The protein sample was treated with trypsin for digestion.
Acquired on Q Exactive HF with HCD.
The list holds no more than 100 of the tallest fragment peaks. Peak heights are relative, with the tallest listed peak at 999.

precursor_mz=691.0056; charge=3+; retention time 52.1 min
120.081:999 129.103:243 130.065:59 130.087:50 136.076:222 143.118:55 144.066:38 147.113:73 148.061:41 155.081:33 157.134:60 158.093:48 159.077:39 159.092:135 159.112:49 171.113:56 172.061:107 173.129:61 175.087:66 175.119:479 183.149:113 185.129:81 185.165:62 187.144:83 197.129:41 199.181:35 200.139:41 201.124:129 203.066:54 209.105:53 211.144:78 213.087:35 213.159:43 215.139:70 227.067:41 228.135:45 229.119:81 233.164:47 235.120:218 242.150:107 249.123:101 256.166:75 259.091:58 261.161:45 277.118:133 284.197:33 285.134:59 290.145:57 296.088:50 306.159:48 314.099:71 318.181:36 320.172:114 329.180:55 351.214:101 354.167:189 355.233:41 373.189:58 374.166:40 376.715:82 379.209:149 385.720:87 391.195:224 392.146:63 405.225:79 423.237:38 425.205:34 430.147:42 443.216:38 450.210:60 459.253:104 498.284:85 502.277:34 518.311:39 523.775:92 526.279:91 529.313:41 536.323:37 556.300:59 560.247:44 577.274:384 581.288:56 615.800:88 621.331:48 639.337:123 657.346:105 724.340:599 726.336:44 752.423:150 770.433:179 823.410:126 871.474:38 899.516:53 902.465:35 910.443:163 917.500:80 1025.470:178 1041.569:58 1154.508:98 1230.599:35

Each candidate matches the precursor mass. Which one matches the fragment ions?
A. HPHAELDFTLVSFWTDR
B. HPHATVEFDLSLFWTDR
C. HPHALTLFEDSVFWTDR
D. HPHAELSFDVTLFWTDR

C = HPHALTLFEDSVFWTDR.

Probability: 99%
Ion assignments: 120.081 is Imm-F, 157.134 is internal-AL-CO, 158.093 is y1-NH3, 159.092 is Imm-W, 175.119 is y1, 185.129 is internal-AL, 187.144 is internal-LT-CO, 197.129 is internal-LT-H2O, 203.066 is internal-DS, 209.105 is internal-HA, 215.139 is internal-LT, 233.164 is internal-LF-CO, 235.120 is b2, 249.123 is internal-FE-CO, 261.161 is internal-LF, 277.118 is internal-FE, 290.145 is y2, 320.172 is b6-H2O²⁺, 329.180 is b6²⁺, 354.167 is b3-H2O, 374.166 is y3-NH3, 376.715 is b7-H2O²⁺, 385.720 is b7²⁺, 391.195 is y3, 392.146 is internal-FED, 423.237 is internal-HALT, 425.205 is b4-H2O, 443.216 is b4, 459.253 is b8²⁺, 523.775 is b9²⁺, 556.300 is b5, 560.247 is y4-NH3, 577.274 is y4, 581.288 is b10²⁺, 615.800 is b11-H2O²⁺, 639.337 is b6-H2O, 657.346 is b6, 724.340 is y5, 752.423 is b7-H2O, 770.433 is b7, 823.410 is y6, 910.443 is y7, 917.500 is b8, 1025.470 is y8, 1154.508 is y9, 1230.599 is b11-H2O